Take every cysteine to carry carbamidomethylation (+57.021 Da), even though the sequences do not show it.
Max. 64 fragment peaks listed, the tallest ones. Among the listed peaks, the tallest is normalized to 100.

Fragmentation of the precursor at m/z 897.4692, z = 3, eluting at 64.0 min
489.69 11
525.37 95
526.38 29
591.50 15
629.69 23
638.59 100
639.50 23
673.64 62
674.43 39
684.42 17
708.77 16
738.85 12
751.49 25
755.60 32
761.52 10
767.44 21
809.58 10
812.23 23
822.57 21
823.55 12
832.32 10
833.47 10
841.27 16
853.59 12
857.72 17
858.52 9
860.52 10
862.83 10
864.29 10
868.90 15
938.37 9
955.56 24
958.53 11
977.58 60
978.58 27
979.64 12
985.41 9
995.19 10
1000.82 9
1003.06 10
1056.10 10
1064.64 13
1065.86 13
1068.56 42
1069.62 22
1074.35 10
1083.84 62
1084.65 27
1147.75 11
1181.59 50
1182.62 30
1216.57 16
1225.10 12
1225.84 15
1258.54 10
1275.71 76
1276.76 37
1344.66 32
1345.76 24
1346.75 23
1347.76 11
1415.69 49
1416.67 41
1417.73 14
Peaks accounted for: y(5) = 525.37, y(7) +NQ = 767.44, y(9) +PI = 977.58, y(10) +S = 1064.64, y(12) +PN = 1275.71, y(12)(2+) = 638.59, y(14)(2+) +YA = 755.60, y(15)(2+) +L = 812.23, y(23)(2+) = 1225.10, b(6) = 684.42, b(9) +AAE = 955.56, b(10) +L = 1068.56, b(11) +L = 1181.59, b(12) +Y = 1344.66, b(13) +A = 1415.69, b(16)(2+) +PNS = 857.72, b(20)(2+) = 1083.84, y(5) isotope = 526.38, y(9) isotope = 978.58, b(10) isotope = 1069.62, b(11) isotope = 1182.62, y(12) isotope = 1276.76, b(12) isotope = 1345.76, b(13) isotope = 1416.67
Interpretation: LQQWGAAAELLYAPNSPINQPPSPK - near certain
Mods: none
Molecular formula: C123H188N32O36
Precursor mass error: -0.2 ppm
Share of listed intensity explained: 60%
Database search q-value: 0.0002
Taxon: Trypanosoma cruzi
Order not shown by the fragments: L1-Q2, Q3-A6, A7-E9, P14-N15, P17-I18, N19-Q20, P21-K25

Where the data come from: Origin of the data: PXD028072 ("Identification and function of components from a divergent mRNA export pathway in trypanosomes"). This one is from Trypanosoma cruzi Dm28c. Conditions of this sample: strain: Dm28c; genotype: wild type. Proteolysis: trypsin. Instrument used: LTQ Orbitrap XL ETD. The fragment scans are low resolution (about ±0.5 m/z).